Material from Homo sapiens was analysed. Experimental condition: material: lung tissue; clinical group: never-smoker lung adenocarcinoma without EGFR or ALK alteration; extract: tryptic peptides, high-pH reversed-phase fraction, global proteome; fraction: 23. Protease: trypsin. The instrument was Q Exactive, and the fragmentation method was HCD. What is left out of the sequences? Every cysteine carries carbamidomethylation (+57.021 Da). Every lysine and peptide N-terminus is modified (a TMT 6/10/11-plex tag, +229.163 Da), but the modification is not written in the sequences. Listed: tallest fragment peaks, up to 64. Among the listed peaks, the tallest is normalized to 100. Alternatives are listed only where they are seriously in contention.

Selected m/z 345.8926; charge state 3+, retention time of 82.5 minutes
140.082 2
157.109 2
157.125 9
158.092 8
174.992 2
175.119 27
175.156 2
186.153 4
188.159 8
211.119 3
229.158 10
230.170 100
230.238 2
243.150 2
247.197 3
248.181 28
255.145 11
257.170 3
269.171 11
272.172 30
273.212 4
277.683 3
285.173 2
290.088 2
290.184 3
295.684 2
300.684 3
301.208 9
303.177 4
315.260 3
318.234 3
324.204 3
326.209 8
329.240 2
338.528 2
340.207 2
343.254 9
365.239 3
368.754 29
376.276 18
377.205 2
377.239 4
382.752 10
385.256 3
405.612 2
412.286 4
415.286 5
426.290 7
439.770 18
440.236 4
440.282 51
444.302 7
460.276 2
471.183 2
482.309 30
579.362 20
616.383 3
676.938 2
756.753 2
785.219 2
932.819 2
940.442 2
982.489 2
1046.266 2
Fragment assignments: 175.12 y1 | 272.17 y2 | 385.26 y3 | 482.31 y4 | 579.36 y5 | 290.18 y5++ | 301.21 b1 | 229.16 b2++ | 277.68 b3++ | 326.21 b4++ | 382.75 b5++ | 157.11 y1-H2O | 158.09 y1-NH3 | 255.15 y2-NH3 | 440.28 b2-NH3 | 269.17 b3-NH3++ | 273.21 a1 | 230.17 whole tag
Best hit: ARPPLPR (90%)
Modifications: only the fixed ones
Calculated monoisotopic mass: 1034.6552 Da
Explained intensity: 59%
Cleavages seen: 6 of 6
Measured neutral mass: 1034.656 Da